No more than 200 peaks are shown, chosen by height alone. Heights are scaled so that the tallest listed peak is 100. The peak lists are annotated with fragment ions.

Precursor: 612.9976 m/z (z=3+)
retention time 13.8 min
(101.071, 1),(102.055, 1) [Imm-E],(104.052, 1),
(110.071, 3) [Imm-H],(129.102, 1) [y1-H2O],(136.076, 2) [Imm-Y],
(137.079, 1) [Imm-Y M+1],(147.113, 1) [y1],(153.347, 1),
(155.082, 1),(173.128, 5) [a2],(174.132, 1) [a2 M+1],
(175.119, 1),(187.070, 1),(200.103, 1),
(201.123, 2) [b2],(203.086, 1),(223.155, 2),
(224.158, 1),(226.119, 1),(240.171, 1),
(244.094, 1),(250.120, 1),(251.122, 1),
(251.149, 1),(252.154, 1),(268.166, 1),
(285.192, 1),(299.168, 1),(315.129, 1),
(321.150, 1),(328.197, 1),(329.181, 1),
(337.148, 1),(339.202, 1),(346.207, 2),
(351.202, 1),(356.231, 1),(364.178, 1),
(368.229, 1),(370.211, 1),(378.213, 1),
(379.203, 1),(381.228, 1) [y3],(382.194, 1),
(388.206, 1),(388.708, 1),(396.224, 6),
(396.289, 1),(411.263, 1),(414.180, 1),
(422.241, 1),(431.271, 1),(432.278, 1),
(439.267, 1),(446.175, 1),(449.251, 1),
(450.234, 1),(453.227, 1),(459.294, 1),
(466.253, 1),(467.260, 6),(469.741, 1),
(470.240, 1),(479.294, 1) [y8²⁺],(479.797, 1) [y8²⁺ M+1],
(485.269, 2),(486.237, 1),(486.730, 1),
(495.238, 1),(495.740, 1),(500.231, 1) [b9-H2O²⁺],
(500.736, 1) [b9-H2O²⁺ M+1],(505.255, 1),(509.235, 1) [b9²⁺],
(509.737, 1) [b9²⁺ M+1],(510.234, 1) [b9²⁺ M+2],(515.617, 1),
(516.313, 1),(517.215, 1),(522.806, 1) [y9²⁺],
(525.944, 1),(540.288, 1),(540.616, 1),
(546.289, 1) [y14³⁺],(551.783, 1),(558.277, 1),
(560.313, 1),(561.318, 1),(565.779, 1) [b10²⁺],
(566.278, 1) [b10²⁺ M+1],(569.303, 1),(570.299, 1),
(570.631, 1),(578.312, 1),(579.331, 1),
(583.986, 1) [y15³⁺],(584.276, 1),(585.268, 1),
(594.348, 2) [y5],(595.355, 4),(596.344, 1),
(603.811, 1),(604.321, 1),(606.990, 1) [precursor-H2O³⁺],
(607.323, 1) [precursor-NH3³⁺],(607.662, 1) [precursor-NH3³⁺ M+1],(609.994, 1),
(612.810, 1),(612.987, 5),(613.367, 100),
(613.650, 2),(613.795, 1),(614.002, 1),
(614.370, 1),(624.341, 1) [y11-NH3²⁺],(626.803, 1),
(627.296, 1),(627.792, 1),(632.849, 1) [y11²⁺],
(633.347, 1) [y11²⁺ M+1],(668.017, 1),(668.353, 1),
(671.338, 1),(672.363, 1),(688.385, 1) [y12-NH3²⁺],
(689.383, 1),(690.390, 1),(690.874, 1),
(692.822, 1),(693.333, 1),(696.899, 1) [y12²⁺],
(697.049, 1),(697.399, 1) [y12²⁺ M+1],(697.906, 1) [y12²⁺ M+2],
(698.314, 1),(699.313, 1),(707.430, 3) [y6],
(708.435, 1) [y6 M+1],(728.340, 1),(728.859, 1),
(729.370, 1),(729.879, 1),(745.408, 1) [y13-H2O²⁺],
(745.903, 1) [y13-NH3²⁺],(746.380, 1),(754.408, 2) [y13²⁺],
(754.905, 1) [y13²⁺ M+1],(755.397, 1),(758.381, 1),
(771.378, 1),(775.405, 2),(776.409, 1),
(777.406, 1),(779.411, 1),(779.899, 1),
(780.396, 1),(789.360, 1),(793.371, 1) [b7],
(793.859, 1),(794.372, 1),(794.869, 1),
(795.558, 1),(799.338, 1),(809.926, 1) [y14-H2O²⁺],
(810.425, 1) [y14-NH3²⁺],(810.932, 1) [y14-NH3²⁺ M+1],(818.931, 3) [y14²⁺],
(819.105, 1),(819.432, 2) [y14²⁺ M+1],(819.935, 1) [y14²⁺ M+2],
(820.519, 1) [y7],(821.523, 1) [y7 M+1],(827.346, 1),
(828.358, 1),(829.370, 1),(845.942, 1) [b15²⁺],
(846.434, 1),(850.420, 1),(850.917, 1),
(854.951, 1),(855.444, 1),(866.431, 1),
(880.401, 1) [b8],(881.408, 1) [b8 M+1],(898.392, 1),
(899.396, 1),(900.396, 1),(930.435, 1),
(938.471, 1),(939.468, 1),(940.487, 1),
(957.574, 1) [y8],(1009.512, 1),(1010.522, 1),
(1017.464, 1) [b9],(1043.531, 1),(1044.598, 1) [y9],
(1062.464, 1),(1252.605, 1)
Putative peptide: SLEDKGYSHLIGRPHK
Certainty: near certain, 99%
Chemical formula: C81H129N25O24; Mass error: +3.7 ppm; Share of listed intensity explained: 21%; Backbone bonds with an ion: 12 of 15; Observed mass: 1835.971 Da; Order not shown by the fragments: G6-Y7, G12-R13, P14-H15
Probable co-eluting peptide: HIMAMGGEAYSQEGAKR/3 at m/z 612.62, with y1 175.12, b2 251.15, y4 431.27, b4 453.23, y5 560.31, b7 698.31, y7 775.41, b9 898.39, y8 938.47, y9 1009.51

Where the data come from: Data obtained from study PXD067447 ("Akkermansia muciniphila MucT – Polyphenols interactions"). Organism: Akkermansia muciniphila ATCC BAA-835. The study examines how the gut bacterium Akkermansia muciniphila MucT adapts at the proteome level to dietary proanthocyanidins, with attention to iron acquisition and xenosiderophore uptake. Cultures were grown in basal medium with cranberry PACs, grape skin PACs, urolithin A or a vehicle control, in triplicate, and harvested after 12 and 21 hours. Sample details: strain: MucT (ATCC BAA-835); material: cells; medium: basal medium; treatment: vehicle control; time: 21 h. Digest: trypsin. Fragmentation was carried out by HCD, with Orbitrap Exploris 480 as the instrument.